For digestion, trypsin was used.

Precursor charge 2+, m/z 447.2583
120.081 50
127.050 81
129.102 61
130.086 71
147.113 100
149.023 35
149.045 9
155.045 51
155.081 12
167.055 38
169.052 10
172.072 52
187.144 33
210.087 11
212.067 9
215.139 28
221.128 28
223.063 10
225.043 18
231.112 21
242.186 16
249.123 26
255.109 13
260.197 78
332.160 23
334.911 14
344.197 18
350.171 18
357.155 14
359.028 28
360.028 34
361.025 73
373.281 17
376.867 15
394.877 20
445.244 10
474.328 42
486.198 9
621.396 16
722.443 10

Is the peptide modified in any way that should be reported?
No.

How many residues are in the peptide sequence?
Residue count: 8.

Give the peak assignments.
147.113 y1+ +K
260.197 y2+ +L
373.281 y3+ +I
474.328 y4+ +T
621.396 y5+ +F
722.443 y6+ +T
172.072 b2+ +GN
129.102 y1-H2O+
130.086 y1-NH3+
242.186 y2-H2O+
155.045 b2-NH3+
255.109 b3-H2O+
187.144 int TI-CO
215.139 int TI
221.128 int TF-CO
231.112 int TF-H2O
249.123 int TF
332.160 int TFT-H2O
350.171 int TFT
120.081 Imm-F

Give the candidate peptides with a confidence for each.
GNTFTILK (99%)

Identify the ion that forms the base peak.
That's y1+ at m/z 147.113, in other words the last residue (K), charge 1+.

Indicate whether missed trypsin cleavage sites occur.
Zero.

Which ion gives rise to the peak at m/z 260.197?
The peak at m/z 260.197 is assigned to y2+, which represents the last 2 residues (LK), charge 1+.